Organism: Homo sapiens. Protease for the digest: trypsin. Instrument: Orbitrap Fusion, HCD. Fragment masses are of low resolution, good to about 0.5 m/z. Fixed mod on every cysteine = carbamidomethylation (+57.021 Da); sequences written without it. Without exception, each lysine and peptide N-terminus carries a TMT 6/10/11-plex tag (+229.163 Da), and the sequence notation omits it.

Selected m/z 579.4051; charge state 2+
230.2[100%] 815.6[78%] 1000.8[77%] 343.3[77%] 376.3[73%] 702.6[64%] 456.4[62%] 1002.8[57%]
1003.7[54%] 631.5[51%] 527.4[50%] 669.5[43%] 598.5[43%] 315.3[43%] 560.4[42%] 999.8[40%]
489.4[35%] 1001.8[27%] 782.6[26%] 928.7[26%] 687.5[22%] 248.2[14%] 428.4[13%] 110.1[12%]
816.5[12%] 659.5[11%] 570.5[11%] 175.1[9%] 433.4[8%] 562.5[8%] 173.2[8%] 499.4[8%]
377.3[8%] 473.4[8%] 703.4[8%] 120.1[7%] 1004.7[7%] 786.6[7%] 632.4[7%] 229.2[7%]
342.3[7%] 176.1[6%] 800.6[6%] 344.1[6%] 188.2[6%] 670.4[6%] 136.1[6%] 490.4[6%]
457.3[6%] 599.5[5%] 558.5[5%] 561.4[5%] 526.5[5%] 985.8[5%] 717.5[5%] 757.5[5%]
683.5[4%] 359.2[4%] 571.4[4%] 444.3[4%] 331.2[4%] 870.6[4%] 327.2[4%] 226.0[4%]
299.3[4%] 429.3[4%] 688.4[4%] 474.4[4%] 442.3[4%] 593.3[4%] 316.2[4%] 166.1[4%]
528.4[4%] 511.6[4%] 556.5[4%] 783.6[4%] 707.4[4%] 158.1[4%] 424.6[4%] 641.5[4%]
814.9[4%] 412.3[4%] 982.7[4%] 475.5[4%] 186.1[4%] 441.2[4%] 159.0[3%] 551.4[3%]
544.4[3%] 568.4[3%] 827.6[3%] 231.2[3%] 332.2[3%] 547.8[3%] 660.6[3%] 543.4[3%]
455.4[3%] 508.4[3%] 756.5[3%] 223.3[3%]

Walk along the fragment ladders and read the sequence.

The precursor at m/z 579.4051 with charge 2+ has a neutral mass of 1156.796 Da.

y ions: C-terminus first, starting mass water plus a proton (19.018):
y1 376.3: +357.3 = K(+229.16)
y2 489.4: +113.1 = L/I
y3 560.4: +71.0 = A
y4 631.5: +71.1 = A
y5 702.6: +71.1 = A
y6 815.6: +113.0 = L/I
MH+ exceeds the last y ion by 342.2, corresponding to L/I with the terminal +229.16

b ladder as read from the N-terminus, with a proton (1.007) as the base:
b1 343.3: +342.3 = L/I with the terminal +229.16
b2 456.4: +113.1 = L/I
b3 527.4: +71.0 = A
b4 598.5: +71.1 = A
b5 669.5: +71.0 = A
b6 782.6: +113.1 = L/I
Between the last b ion and the whole peptide (MH+ - H2O): 357.2 = K(+229.16)

LLAAALK, calculated mass 1156.795 Da, is the peptide that was matched. The steps do not tell L from I, so the letters chosen there are not shown by the ladders.

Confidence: 0.99
Fragment ions: [(315.3, "a(1)"), (343.3, "b(1)"), (376.3, "y(1)"), (377.3, "y(1) isotope"), (428.4, "a(2)"), (456.4, "b(2)"), (457.3, "b(2) isotope"), (489.4, "y(2)"), (490.4, "y(2) isotope"), (499.4, "a(3)"), (527.4, "b(3)"), (528.4, "b(3) isotope"), (543.4, "y(3)-NH3"), (560.4, "y(3)"), (561.4, "y(3) isotope"), (598.5, "b(4)"), (599.5, "b(4) isotope"), (631.5, "y(4)"), (632.4, "y(4) isotope"), (669.5, "b(5)"), (670.4, "b(5) isotope"), (702.6, "y(5)"), (703.4, "y(5) isotope"), (782.6, "b(6)"), (783.6, "b(6) isotope"), (815.6, "y(6)"), (816.5, "y(6) isotope")]